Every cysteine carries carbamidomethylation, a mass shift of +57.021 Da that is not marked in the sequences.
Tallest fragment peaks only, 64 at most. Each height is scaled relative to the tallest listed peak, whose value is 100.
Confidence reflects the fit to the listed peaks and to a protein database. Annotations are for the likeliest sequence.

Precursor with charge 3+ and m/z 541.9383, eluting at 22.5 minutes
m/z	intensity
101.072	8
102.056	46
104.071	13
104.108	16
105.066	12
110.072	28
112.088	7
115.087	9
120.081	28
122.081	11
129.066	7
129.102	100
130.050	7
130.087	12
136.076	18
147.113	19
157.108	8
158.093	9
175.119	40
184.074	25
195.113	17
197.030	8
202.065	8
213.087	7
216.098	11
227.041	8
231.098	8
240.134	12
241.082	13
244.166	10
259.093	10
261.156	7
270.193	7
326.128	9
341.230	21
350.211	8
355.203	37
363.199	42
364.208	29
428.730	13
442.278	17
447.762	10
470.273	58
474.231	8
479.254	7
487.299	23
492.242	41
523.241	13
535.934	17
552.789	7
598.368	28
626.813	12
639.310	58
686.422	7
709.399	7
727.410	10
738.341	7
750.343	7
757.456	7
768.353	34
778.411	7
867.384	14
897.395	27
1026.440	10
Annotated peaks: y1 = 175.119, y3 = 363.199, y4 = 492.242, y5 = 639.310, y6 = 768.353, y7 = 897.395, y8 = 1026.440, b2 = 270.193, b3 = 341.230, b4 = 470.273, b5 = 598.368, b6 = 727.410, b6++ = 364.208, b7++ = 428.730, y1-H2O = 157.108, y1-NH3 = 158.093, y4-H2O = 474.231, y6-H2O = 750.343, b6-H2O = 709.399, b6-H2O++ = 355.203, a4 = 442.278, p-H2O+++ = 535.934, internal EE-CO = 231.098, internal EE-H2O = 241.082, internal EE = 259.093, imm. E = 102.056, imm. R-NH3 = 112.088, imm. F = 120.081
Call: RLAEKEEEFESTR - 50% / RIAEKEEEFESTR - 50%
Mass alone cannot separate the I and L versions.
Likely also present: MGHAGAIIAGGK [z=2] - y1 = 147.113, y3 = 261.156, b3 = 326.128, y8 = 686.422, y9 = 757.456

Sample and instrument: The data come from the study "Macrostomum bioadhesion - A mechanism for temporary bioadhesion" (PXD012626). The material is from Macrostomum lignano. The sample: strain: DV1. The digesting enzyme was trypsin. Acquisition details: instrument Q Exactive, fragmentation HCD.